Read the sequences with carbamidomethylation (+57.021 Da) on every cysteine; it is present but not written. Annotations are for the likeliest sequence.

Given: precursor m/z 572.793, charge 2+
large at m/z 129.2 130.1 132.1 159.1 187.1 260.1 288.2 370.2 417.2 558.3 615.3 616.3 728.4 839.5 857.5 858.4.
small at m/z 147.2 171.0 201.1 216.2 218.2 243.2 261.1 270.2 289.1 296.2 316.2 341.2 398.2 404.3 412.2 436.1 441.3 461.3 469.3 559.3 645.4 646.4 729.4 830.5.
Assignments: 260.1 a2; 288.2 b2; 615.3 y6; 857.5 y8; 728.4 y7; 129.2 y1-H2O; 558.3 y5; 159.1 imm. W; 839.5 y8-H2O; 417.2 b3; 858.4 y8 iso1; 616.3 y6 iso1; 404.3 y3; 729.4 y7 iso1; 218.2 y2; 270.2 b2-H2O; 201.1 y2-NH3; 147.2 y1; 461.3 y4
Hits:
#1 TWELGPGWAK (0.99)
Modified residues: none | Elemental formula: C55H77N13O14 | Calculated monoisotopic mass: 1143.5713 Da | Intensity explained: 72% | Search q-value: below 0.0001 | Protein match: Fatty acid synthase (MSMEI_4637, I7GCU8) | Observed mass: 1143.571 Da

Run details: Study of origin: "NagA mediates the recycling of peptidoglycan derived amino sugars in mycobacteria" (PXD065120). Sample organism: Mycolicibacterium smegmatis. Conditions of this sample: material: whole cells; medium: Middlebrook 7H9; time: mid-exponential phase (OD600 0.8); genotype: nagA deletion mutant. Proteins were subjected to digestion with trypsin. Run on Orbitrap Fusion. Low-resolution MS/MS; allow 0.5 m/z on fragment masses.